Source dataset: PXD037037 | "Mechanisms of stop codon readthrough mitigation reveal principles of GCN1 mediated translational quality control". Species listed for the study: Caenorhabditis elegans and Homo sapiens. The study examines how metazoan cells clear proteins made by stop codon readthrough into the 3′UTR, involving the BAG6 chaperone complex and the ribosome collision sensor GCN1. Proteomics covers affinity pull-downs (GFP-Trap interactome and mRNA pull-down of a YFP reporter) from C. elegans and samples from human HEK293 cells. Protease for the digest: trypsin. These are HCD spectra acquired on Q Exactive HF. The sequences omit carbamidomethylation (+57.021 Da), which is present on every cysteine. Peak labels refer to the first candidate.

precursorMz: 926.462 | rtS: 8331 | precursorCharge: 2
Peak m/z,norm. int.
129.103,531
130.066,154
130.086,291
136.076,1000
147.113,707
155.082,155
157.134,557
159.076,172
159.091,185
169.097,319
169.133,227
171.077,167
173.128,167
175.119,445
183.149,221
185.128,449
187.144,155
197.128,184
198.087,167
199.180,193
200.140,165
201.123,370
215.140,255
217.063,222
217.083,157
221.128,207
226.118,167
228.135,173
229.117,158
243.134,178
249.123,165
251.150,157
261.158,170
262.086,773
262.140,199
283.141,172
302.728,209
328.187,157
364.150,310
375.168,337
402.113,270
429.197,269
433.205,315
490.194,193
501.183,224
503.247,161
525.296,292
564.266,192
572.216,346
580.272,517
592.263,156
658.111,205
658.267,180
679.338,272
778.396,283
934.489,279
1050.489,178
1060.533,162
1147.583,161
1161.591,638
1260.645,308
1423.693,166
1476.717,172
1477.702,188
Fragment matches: 147.11 = y1, 1060.53 = y9, 1161.59 = y10, 1260.65 = y11, 185.13 = b2, 429.20 = b4, 592.26 = b5, 129.10 = y1-18, 130.09 = y1-17, 157.13 = a2, 564.27 = a5, 136.08 = immonium Y
Top hit: ALEDYVTSEVNHLSFK, 0.90
Mods: none
Molecular formula: C83H126N20O28
Calculated monoisotopic mass: 1850.9050 Da
Share of listed intensity explained: 30%
Bond coverage: 6 of 15
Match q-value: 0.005
Residues the ladder does not order: A1-L2, E3-D4, S8-F15